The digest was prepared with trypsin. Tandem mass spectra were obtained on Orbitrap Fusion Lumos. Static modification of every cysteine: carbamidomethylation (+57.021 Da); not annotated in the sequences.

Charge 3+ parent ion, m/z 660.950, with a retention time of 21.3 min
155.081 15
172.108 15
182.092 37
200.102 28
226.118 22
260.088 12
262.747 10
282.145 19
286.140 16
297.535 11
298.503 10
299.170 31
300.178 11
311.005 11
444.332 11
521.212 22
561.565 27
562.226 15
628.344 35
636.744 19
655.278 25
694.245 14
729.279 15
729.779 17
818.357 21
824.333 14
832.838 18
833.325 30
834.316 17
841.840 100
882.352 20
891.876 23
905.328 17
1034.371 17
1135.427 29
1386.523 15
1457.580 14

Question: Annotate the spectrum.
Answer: 521.212 = y4 | 905.328 = y7 +SCH | 1034.371 = y8 +E | 1135.427 = y9 +T | 636.744 = y10^2 +H | 1386.523 = y11 +N | 1457.580 = y12 +A | 729.279 = y12^2 | 841.840 = y14^2 +PQ | 561.565 = y14^3 | 200.102 = b2 +QA | 299.170 = b3 +V | 832.838 = y14-H2O^2 | 833.325 = y14-NH3^2 | 182.092 = b2-H2O | 282.145 = b3-NH3 | 172.108 = a2 | 655.278 = parent-NH3^3 | 226.118 = internal-PQ | 729.779 = y12^2 M+1

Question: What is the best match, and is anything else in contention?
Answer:
- QAVPQANHTESCHECGR (99%)